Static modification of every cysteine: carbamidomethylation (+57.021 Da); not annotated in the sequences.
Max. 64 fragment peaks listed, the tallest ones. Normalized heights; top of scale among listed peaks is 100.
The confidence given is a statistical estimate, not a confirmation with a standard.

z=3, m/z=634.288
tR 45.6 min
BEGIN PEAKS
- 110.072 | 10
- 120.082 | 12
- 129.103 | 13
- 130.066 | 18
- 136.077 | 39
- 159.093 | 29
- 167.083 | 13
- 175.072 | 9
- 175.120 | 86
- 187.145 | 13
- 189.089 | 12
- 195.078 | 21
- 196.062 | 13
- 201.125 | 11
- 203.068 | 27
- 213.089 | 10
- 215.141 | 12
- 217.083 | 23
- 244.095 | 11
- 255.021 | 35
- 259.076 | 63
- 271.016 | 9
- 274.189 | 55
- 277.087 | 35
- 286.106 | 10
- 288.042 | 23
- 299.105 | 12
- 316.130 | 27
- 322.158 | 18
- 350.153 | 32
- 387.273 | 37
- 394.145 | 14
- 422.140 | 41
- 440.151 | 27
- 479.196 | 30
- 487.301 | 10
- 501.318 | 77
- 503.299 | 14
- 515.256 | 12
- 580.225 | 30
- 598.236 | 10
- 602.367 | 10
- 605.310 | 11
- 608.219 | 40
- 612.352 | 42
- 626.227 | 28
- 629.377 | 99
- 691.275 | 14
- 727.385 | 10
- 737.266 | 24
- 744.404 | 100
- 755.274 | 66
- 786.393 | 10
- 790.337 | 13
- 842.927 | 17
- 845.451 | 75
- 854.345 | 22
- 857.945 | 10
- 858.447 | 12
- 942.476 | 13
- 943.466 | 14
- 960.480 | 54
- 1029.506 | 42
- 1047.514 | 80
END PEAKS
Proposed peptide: EM[Oxidation]YWEVSDTDQNLVR (very strong)
PTMs: oxidation on M2; Molecular formula: C81H121N21O30S; Calculated mass: 1899.8309 Da; Bonds covered: 13 of 14; Order taken from the database: E1-M2
Peak labels:
* 175.120 = y1
* 274.189 = y2
* 387.273 = y3
* 501.318 = y4
* 629.377 = y5
* 744.404 = y6
* 845.451 = y7
* 960.480 = y8
* 1047.514 = y9
* 277.087 = b2
* 440.151 = b3
* 626.227 = b4
* 755.274 = b5
* 854.345 = b6
* 612.352 = y5-NH3
* 727.385 = y6-NH3
* 942.476 = y8-H2O
* 1029.506 = y9-H2O
* 515.256 = y9-H2O²⁺
* 213.089 = b2-CH4SO
* 259.076 = b2-H2O
* 422.140 = b3-H2O
* 608.219 = b4-H2O
* 691.275 = b5-CH4SO
* 737.266 = b5-H2O
* 598.236 = a4
* 175.072 = internal SD-CO
* 189.089 = internal DT-CO
* 203.068 = internal SD
* 217.083 = internal DT
* 244.095 = internal DQ
* 316.130 = internal WE
* 322.158 = internal YW-CO
* 350.153 = internal YW
* 479.196 = internal YWE
* 136.077 = imm Y
* 159.093 = imm W

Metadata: Organism of origin: Homo sapiens. Digestion: trypsin. The technique used to fragment the peptides was HCD.